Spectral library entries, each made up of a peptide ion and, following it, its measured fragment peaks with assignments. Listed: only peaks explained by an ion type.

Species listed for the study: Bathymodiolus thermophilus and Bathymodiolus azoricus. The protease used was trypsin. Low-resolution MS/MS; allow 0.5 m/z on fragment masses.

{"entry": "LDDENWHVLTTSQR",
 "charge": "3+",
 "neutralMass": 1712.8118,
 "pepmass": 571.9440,
 "MZ": [201.12, 229.15, 390.24, 471.42, 491.31, 492.15, 562.02, 592.38, 593.37, 621.54, 686.09, 705.42, 734.59, 743.63, 801.11, 804.42, 941.59, 1009.57],
 "rel_int": [30, 79, 41, 89, 70, 26, 191, 178, 57, 170, 99, 72, 87, 999, 465, 44, 22, 26],
 "ion": ["a2", "b2", "y3", "y8(2+)", "y4", "y4 iso1", "b9(2+)", "y5", "y5 iso1", "y10(2+)", "y11(2+)", "y6", "y12-18(2+)", "y12(2+)", "y13(2+)", "y7", "y8", "b8"]}
Confidence in the match: very high, 99%

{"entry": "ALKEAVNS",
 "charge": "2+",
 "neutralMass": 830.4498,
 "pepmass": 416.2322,
 "MZ": [157.14, 185.13, 202.09, 220.13, 319.33, 363.91, 407.51, 513.33, 514.42, 519.31, 612.41, 613.50, 629.38, 630.44, 647.41, 648.40, 726.52, 727.47],
 "rel_int": [64, 76, 31, 105, 38, 218, 999, 79, 13, 21, 246, 74, 16, 21, 250, 53, 91, 35],
 "ion": ["a2", "b2", "y2-18", "y2", "y3", "b7(2+)", "prec-18(2+)", "b5", "b5 iso1", "y5", "b6", "b6 iso1", "y6-18", "y6-17", "y6", "y6 iso1", "b7", "b7 iso1"]}
Confidence in the match: very high, 99%

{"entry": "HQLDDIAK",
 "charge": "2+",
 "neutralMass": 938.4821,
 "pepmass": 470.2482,
 "MZ": [147.15, 218.22, 248.21, 249.17, 266.23, 331.34, 361.36, 446.33, 461.08, 494.37, 495.36, 561.36, 609.33, 610.33, 674.46, 675.45, 705.47, 722.38, 723.46, 784.57, 785.57, 786.65, 793.52, 802.51, 803.53],
 "rel_int": [102, 120, 120, 201, 306, 460, 42, 235, 578, 155, 43, 83, 490, 191, 999, 194, 45, 212, 72, 63, 128, 42, 165, 571, 168],
 "ion": ["y1", "y2", "b2-18", "b2-17", "b2", "y3", "b3-18", "y4", "prec-18(2+)", "b4", "b4 iso1", "y5", "b5", "b5 iso1", "y6", "y6 iso1", "b6-17", "b6", "b6 iso1", "y7-18", "y7-17", "y7-17 iso1", "b7", "y7", "y7 iso1"]}
Confidence in the match: very high, 99%

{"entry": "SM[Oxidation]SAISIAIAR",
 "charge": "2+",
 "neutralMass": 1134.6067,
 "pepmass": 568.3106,
 "MZ": [235.15, 246.28, 322.27, 359.32, 375.22, 393.24, 430.39, 478.29, 506.26, 543.46, 559.12, 630.45, 631.47, 688.45, 743.48, 744.51, 814.65, 815.65, 883.63, 890.51, 901.54, 902.65],
 "rel_int": [97, 96, 53, 116, 134, 108, 173, 112, 159, 71, 999, 412, 152, 60, 260, 132, 124, 48, 47, 66, 382, 157],
 "ion": ["b2", "y2", "b3", "y3", "b4-18", "b4", "y4", "a5", "b5", "y5", "prec-18(2+)", "y6", "y6 iso1", "b7-18", "y7", "y7 iso1", "y8", "y8 iso1", "y9-18", "b9", "y9", "y9 iso1"]}
Confidence in the match: very high, 99%

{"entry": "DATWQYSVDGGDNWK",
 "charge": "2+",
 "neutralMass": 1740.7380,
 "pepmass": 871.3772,
 "MZ": [447.33, 456.20, 584.17, 602.25, 619.37, 676.32, 677.35, 728.04, 747.45, 765.36, 766.38, 778.31, 791.32, 792.47, 834.39, 852.31, 862.11, 890.39, 891.34, 951.48, 952.50, 959.44, 960.49, 977.37, 978.40, 1048.45, 1066.31, 1140.48, 1141.56, 1180.53, 1251.53, 1268.54, 1269.56, 1295.50, 1454.69],
 "rel_int": [129, 203, 97, 102, 108, 541, 123, 386, 152, 230, 61, 83, 684, 194, 118, 169, 708, 289, 105, 101, 77, 73, 103, 869, 371, 104, 195, 999, 471, 61, 86, 394, 211, 76, 74],
 "ion": ["y3", "b4-18", "b5-18", "b5", "y5", "y6", "y6 iso1", "y12(2+)", "b6-18", "b6", "b6 iso1", "y13(2+)", "y7", "y7 iso1", "b7-18", "b7", "prec-18(2+)", "y8", "y8 iso1", "b8", "b8 iso1", "y9-18", "y9-17", "y9", "y9 iso1", "b9-18", "b9", "y10", "y10 iso1", "b11", "y11-17", "y11", "y11 iso1", "b12", "y12"]}
Confidence in the match: very high, 99%

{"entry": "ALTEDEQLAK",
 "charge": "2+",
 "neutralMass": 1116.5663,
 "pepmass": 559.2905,
 "MZ": [185.11, 218.23, 286.26, 458.38, 467.42, 530.30, 550.47, 588.37, 703.44, 832.47, 833.55, 882.43, 900.47, 933.46, 934.45, 953.52, 971.47, 972.51],
 "rel_int": [23, 12, 11, 35, 165, 18, 999, 24, 49, 34, 20, 13, 20, 190, 61, 12, 29, 11],
 "ion": ["b2", "y2", "b3", "y8-18(2+)", "y8(2+)", "b5", "prec-18(2+)", "y5", "y6", "y7", "y7 iso1", "b8-18", "b8", "y8", "y8 iso1", "b9-18", "b9", "b9 iso1"]}
Confidence in the match: very high, 99%